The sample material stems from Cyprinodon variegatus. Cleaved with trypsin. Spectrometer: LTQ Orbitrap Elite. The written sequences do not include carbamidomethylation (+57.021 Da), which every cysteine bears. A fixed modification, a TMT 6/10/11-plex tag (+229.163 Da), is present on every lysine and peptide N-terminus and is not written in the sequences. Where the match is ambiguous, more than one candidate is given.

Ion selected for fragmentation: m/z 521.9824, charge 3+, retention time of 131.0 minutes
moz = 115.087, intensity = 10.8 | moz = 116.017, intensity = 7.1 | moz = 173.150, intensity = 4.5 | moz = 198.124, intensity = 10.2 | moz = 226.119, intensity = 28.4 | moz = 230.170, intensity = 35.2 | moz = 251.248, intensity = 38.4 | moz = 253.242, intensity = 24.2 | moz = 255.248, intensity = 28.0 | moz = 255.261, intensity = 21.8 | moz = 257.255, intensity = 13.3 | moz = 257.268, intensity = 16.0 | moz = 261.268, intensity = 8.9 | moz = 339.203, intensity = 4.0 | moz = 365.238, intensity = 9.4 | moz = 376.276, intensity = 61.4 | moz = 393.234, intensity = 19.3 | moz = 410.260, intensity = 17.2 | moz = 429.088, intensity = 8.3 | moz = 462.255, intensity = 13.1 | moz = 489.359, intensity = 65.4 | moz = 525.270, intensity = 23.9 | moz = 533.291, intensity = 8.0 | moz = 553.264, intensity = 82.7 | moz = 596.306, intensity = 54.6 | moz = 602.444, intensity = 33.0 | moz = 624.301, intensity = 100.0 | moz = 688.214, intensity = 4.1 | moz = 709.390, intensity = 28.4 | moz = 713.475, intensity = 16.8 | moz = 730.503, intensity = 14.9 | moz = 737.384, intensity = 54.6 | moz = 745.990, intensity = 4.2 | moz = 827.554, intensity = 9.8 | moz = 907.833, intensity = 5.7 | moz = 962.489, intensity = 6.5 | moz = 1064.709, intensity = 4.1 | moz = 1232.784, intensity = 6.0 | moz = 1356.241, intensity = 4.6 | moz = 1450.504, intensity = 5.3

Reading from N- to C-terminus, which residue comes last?
Lysine (K)

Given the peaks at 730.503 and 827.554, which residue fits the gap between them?
Subtraction gives 97.051, which matches the residue mass of proline (P) (97.053).

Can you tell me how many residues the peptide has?
Residues: 9.

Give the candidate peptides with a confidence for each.
YCALPQILK - secure, 99%

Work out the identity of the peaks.
624.301 = b3+, 553.264 = b2+, 489.359 = y2+, 376.276 = y1+, 737.384 = b4+, 596.306 = a3+, 230.170 = intact tag, 602.444 = y3+, 709.390 = a4+, 226.119 = PQ internal, 525.270 = a2+, 393.234 = b1+, 713.475 = y4-NH3+, 730.503 = y4+, 198.124 = PQ-CO internal, 827.554 = y5+, 365.238 = a1+, 962.489 = b6+, 339.203 = LPQ internal